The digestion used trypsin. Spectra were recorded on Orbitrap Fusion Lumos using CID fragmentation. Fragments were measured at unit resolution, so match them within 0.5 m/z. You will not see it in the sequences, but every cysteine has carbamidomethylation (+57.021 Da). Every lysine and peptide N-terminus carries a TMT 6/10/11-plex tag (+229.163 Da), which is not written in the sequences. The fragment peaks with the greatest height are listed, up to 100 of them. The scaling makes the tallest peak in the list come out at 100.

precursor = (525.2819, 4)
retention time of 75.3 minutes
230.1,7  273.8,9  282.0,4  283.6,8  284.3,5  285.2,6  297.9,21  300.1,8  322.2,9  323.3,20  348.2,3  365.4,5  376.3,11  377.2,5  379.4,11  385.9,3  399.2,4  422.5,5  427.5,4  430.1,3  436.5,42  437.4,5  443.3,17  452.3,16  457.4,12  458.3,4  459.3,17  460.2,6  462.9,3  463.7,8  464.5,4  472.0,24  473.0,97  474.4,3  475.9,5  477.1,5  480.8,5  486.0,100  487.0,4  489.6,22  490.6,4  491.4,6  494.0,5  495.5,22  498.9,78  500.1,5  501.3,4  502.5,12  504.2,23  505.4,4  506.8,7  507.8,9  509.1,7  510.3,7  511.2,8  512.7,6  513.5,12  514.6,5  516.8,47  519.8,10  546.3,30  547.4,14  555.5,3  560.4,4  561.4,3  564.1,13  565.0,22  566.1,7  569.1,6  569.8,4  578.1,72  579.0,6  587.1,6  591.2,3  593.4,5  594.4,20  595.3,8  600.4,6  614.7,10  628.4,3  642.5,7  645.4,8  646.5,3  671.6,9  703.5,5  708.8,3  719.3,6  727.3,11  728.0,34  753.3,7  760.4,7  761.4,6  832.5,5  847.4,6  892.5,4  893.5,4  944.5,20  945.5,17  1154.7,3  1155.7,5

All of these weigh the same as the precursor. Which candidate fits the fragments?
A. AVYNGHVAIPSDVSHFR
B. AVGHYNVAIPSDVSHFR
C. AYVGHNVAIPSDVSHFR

Answer: B

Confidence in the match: very strong, 99%
Annotated peaks: 322.2 -> y2; 459.3 -> y3; 546.3 -> y4; 273.8 -> y4^2; 645.4 -> y5; 323.3 -> y5^2; 760.4 -> y6; 847.4 -> y7; 944.5 -> y8; 473.0 -> y8^2; 565.0 -> y10^2; 614.7 -> y11^2; 671.6 -> y12^2; 502.5 -> y13^3; 457.4 -> b3; 594.4 -> b4; 297.9 -> b4^2; 379.4 -> b5^2; 436.5 -> b6^2; 486.0 -> b7^2; 1154.7 -> b9; 578.1 -> b9^2; 727.3 -> b12^2; 628.4 -> y5-17; 458.3 -> b3 isotope; 460.2 -> y3 isotope; 547.4 -> y4 isotope; 595.3 -> b4 isotope; 646.5 -> y5 isotope